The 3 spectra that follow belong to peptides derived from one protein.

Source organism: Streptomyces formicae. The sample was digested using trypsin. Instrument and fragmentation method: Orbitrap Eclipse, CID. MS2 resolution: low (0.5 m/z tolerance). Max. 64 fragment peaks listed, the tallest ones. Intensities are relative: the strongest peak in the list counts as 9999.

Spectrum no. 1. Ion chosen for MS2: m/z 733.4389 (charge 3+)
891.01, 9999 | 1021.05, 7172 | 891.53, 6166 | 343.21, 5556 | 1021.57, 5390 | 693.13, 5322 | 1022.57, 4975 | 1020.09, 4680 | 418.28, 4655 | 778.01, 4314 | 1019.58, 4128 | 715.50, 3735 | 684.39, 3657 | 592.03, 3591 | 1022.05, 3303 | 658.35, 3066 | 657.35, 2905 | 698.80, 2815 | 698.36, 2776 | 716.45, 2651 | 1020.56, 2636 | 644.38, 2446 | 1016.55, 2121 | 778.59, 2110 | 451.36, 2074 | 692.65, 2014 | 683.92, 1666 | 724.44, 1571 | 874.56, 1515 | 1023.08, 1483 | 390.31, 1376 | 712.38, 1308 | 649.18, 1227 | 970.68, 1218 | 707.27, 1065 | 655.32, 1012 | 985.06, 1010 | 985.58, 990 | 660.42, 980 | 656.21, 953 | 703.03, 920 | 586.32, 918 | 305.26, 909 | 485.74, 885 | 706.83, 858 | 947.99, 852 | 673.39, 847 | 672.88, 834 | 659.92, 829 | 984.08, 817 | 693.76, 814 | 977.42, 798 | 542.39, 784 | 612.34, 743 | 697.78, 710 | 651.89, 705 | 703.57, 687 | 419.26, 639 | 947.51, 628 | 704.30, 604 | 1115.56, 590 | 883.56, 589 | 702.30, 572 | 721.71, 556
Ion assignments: 390.31 a1; 418.28 b1; 419.26 b1 isotope; 451.36 y1; 542.39 y4²⁺; 592.03 y5²⁺; 644.38 b3; 658.35 b9²⁺; 778.01 y8²⁺; 874.56 b10²⁺; 891.01 y10²⁺; 970.68 y3; 1016.55 b6; 1115.56 b7
Candidate: [TMTpro]-LPEPC[Carbamidomethyl]DVLSK[TMTpro]K[TMTpro]
How sure: 99%
Alternative assignments: n/a

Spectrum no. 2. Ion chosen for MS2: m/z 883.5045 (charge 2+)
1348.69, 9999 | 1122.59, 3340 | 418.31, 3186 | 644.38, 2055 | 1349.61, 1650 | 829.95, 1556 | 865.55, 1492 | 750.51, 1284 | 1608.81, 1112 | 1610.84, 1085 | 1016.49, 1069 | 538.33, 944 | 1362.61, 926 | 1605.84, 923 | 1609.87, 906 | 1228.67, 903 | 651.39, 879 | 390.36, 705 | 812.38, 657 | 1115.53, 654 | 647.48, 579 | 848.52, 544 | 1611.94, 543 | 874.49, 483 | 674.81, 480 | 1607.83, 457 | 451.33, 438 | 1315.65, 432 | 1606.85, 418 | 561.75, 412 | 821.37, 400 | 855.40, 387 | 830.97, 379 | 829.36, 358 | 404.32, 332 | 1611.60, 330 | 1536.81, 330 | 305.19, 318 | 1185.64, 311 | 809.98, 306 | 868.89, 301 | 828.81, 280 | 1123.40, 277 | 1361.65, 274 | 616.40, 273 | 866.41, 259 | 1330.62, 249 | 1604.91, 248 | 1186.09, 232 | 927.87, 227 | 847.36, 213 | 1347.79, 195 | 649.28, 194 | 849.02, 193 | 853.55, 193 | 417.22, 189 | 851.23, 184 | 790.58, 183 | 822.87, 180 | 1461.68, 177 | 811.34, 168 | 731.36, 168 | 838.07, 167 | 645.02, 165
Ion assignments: 390.36 a1; 418.31 b1; 451.33 y1; 538.33 y2; 561.75 y7²⁺; 616.40 a3; 644.38 b3; 651.39 y3; 674.81 y9²⁺; 750.51 y4; 848.52 y5-NH3; 865.55 y5; 866.41 y5 isotope; 874.49 precursor-H2O²⁺; 1016.49 b6; 1115.53 b7; 1122.59 y7; 1123.40 y7 isotope; 1228.67 b8; 1315.65 b9; 1330.62 y9-H2O; 1348.69 y9; 1349.61 y9 isotope
Candidate: [TMTpro]-LPEPC[Carbamidomethyl]DVLSK[TMTpro]
How sure: 99%
Alternative assignments: n/a

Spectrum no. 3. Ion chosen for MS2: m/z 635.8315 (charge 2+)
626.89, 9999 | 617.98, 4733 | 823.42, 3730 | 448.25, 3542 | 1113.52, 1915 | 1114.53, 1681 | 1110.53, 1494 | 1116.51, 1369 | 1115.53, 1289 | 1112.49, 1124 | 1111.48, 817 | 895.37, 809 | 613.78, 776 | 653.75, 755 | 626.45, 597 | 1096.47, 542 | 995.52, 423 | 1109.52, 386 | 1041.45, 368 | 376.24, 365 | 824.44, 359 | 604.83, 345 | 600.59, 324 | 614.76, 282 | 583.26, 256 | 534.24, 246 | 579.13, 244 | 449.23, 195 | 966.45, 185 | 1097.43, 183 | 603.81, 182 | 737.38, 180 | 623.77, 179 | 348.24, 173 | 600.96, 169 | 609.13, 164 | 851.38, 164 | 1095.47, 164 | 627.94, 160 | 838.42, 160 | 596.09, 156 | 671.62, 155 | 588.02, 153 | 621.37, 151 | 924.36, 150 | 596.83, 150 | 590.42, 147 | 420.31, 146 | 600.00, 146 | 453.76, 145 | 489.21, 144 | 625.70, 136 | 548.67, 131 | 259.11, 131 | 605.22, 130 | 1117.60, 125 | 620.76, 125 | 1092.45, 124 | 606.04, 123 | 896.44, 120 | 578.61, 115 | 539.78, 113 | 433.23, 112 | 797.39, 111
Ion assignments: 376.24 b1; 448.25 y4; 449.23 y4 isotope; 534.24 b3; 626.89 precursor-H2O²⁺; 823.42 b6; 824.44 b6 isotope; 895.37 y9; 896.44 y9 isotope; 995.52 b8; 1096.47 b9; 1097.43 b9 isotope
Candidate: [TMTpro]-AGTSSDTATR
How sure: 99%
Alternative assignments: n/a

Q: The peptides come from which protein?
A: Secreted protein (KY5_4572c, A0A291QCS6).

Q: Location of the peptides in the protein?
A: LPEPCDVLSK (73-82), LPEPCDVLSKK (73-83), AGTSSDTATR (99-108).

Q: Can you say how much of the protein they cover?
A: 21 of 311 amino acid residues (7%).